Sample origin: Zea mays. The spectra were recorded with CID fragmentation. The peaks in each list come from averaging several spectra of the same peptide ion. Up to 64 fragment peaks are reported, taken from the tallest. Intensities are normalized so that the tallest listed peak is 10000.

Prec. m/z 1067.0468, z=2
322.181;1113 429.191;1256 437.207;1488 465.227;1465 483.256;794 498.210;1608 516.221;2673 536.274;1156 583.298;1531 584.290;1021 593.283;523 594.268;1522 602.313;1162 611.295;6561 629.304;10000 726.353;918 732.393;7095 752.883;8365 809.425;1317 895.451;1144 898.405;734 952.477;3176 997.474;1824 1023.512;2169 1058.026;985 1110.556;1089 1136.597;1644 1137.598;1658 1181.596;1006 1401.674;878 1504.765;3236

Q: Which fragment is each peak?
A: {"322.181": "y2", "429.191": "b4", "437.207": "y3", "498.210": "b5-H2O", "516.221": "b5", "536.274": "y4", "611.295": "b6-H2O", "629.304": "b6", "726.353": "b7", "732.393": "y6", "752.883": "y14 2+", "809.425": "y15 2+", "895.451": "y7", "898.405": "b9", "952.477": "y8", "997.474": "b10", "1023.512": "y9", "1058.026": "p-H2O 2+", "1110.556": "b11", "1136.597": "y10", "1137.598": "y10 isotope", "1181.596": "b12", "1401.674": "b14", "1504.765": "y14"}

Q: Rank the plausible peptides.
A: GLEESLPN(deam)GVLAGYPVVDFR
Assignment confidence: 99%
Competing matches: n/a

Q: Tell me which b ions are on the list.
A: b4, b5, b6, b7, b9, b10, b11, b12 and b14.

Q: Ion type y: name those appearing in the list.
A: y2, y3, y4, y6, y7, y8, y9, y10, y14 and y15.

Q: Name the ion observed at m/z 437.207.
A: The signal at m/z 437.207 corresponds to y3, namely the last 3 residues (DFR), charge 1+.

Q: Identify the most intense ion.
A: The ion b6 gives the peak at m/z 629.304; it corresponds to the first 6 residues (GLEESL), charge 1+.